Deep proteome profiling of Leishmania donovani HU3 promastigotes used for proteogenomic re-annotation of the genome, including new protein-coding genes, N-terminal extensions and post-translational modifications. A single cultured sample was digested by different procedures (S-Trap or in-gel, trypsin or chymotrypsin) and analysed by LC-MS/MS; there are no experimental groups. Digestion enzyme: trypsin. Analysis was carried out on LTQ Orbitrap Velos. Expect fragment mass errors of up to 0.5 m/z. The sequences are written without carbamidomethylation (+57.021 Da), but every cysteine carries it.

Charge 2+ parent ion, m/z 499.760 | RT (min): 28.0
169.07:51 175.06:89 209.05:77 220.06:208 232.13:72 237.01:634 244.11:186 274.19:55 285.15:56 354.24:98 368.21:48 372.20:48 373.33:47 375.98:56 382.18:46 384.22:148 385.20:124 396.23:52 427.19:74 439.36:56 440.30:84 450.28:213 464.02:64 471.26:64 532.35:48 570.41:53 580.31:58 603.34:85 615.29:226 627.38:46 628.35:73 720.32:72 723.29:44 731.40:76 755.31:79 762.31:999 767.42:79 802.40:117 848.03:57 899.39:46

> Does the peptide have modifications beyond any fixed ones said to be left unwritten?
No, there is none to report.

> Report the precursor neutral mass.
Neutral mass = 2 × (m/z − 1.00728) = 997.505 Da.

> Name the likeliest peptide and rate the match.
VHFNEQPK, 0.99

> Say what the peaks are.
y2 +PK at 244.11, y3 +Q at 372.20, y5 +NE at 615.29, y6 +F at 762.31, y7 +H at 899.39, y7^2 at 450.28, b2 +VH at 237.01, b3 +F at 384.22, b5 +NE at 627.38, b6 +Q at 755.31, y3-18 at 354.24, b2-17 at 220.06, a2 at 209.05

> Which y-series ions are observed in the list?
y2, y3, y5, y6 and y7.

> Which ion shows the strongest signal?
The ion observed at m/z 762.31 is y6. It represents the last 6 residues (FNEQPK), charge 1+.